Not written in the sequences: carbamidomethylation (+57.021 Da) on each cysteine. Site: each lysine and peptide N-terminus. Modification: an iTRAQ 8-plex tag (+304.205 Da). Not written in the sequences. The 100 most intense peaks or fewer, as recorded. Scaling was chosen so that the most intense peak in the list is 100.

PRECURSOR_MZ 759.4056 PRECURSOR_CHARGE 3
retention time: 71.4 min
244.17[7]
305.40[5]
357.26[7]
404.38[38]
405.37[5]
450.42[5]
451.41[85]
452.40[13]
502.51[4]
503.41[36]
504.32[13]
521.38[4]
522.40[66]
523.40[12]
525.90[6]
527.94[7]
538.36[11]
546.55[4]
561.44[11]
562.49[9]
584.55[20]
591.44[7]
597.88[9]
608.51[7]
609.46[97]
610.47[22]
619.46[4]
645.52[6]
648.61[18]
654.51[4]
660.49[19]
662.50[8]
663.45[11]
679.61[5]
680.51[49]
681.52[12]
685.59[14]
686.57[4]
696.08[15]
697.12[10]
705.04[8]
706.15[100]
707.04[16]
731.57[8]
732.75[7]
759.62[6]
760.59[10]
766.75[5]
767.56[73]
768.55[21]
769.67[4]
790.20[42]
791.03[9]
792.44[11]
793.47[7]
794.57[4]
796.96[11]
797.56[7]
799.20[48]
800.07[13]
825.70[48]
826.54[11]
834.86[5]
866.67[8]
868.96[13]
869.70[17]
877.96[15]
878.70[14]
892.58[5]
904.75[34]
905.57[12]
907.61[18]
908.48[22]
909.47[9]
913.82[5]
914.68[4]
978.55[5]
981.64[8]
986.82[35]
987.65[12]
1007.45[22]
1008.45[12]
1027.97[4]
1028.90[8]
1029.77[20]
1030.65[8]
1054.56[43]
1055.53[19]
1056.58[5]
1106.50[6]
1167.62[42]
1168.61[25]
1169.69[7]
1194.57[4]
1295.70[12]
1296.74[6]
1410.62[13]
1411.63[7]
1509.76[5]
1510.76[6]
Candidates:
* VVCEDFLQDVSASAK, confident, 99%
Chemical formula: C85[13C]14H162N24[15N]2O32S; Calculated monoisotopic mass: 2275.1980 Da; Explained intensity: 69%; Cleavages seen: 14 of 14; Source protein: Poly [ADP-ribose] polymerase 1 (Parp1, P27008); Location: 454-468; Precursor neutral mass: 2275.195 Da; Residues whose order the peaks leave open: none
Explained peaks: 305.40 y3^2+, 404.38 b1, 405.37 b1 13C, 451.41 y1, 452.40 y1 13C, 503.41 b2, 504.32 b2 13C, 522.40 y2, 523.40 y2 13C, 584.55 b7^2+, 591.44 y3-H2O, 609.46 y3, 610.47 y3 13C, 645.52 b3-H2O, 648.61 b8^2+, 662.50 y4-H2O, 663.45 b3, 680.51 y4, 681.52 y4 13C, 685.59 y10^2+, 706.15 b9^2+, 767.56 y5, 768.55 y5 13C, 790.20 b11-H2O^2+, 792.44 b4, 793.47 b4 13C, 799.20 b11^2+, 825.70 b12-H2O^2+, 866.67 y6, 868.96 b13-H2O^2+, 877.96 b13^2+, 904.75 b14-H2O^2+, 907.61 b5, 981.64 y7, 1054.56 b6, 1055.53 b6 13C, 1167.62 b7, 1168.61 b7 13C, 1295.70 b8, 1296.74 b8 13C, 1410.62 b9, 1411.63 b9 13C, 1509.76 b10

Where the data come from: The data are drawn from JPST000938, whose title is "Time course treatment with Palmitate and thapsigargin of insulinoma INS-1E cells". The biological material was derived from Rattus rattus. Experimental condition: material: INS-1E insulinoma cells; strain: INS-1E. The protease used was trypsin. Mass spectrometer LTQ Orbitrap Velos, fragmentation CID. Fragment m/z values are accurate only to about 0.5.